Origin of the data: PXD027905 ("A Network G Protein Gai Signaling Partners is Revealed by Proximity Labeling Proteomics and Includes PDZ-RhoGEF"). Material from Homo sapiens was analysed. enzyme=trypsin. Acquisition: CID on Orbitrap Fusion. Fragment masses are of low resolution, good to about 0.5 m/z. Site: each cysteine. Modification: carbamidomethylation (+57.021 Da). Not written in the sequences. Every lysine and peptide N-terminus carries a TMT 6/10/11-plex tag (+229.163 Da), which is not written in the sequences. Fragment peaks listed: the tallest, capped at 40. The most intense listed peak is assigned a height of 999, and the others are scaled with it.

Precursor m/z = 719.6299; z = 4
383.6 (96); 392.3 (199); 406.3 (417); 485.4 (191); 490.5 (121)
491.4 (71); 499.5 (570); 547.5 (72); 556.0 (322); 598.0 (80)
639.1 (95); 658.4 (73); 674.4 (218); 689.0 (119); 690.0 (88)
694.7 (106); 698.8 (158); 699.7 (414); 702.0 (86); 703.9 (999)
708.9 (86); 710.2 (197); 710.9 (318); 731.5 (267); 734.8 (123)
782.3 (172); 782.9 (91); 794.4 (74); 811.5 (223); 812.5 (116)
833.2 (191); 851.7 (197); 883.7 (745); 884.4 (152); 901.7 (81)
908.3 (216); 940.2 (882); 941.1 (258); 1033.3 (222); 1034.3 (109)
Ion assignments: y7 at 731.5 | y10++ at 658.4 | y12++ at 782.9 | y13++ at 833.2 | y14++ at 883.7 | y15++ at 940.2 | y16++ at 1033.3 | b4 at 674.4 | b5 at 811.5 | b5++ at 406.3 | b6++ at 499.5 | b5-NH3 at 794.4 | b7++ or y13+++ at 556.0 | b5 isotope at 812.5
ID: VCANHWITTTM[+15.9949]NLKPLSGSDR (confidence 0.90)
Modified residues: oxidation on M11
Chemical formula: C118[13C]8H205N33[15N]2O37S2
Monoisotopic mass: 2874.4886 Da
Error: +0.7 ppm
Share of listed intensity explained: 48%
Bonds covered: 8 of 20
Measured neutral mass: 2874.490 Da